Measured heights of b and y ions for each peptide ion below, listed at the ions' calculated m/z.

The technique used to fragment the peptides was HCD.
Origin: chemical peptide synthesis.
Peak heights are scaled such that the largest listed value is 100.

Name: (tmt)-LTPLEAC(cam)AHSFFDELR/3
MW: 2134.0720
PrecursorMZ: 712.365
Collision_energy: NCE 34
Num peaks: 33
175.1190 19 y1
288.2030 55 y2
343.2543 14 b1
417.2456 35 y3
444.3019 41 b2
525.7538 39 y8++
532.2725 6 y4
561.2723 7 y9++
611.8262 31 b9++
641.2877 7 y10++
654.4388 35 b4
655.3422 31 b10++
676.8062 17 y11++
679.3409 18 y5
728.8765 5 b11++
741.3275 3 y12++
783.4814 49 b5
802.4106 5 b12++
826.4094 41 y6
846.3959 13 y14++
854.5185 34 b6
859.9241 26 b13++
896.9198 6 y15++
913.4414 100 y7
924.4454 19 b14++
980.9874 3 b15++
1014.5491 25 b7
1050.5004 41 y8
1085.5863 39 b8
1121.5375 16 y9
1281.5681 9 y10
1352.6052 6 y11
1481.6478 1 y12

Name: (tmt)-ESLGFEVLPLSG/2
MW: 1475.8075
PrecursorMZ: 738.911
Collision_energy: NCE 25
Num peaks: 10
163.0713 2 y2
373.2082 79 y4
486.2922 9 y5
559.3289 2 b3
616.3503 2 b4
763.4188 2 b5
892.4614 23 b6
991.5298 38 b7
1104.6139 100 b8
1314.7506 2 b10

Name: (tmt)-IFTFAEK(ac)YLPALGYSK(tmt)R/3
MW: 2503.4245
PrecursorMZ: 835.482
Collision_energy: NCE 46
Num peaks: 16
175.1190 37 y1
343.2543 100 b1
490.3227 61 b2
532.3768 9 y2
560.8375 19 y8++
591.3704 76 b3
738.4388 63 b4
809.4759 67 b5
839.4937 17 y5
938.5185 72 b6
952.5778 10 y6
957.5380 9 y14++
1023.6149 10 y7
1108.6240 23 b7
1120.6676 59 y8
1396.8149 8 y10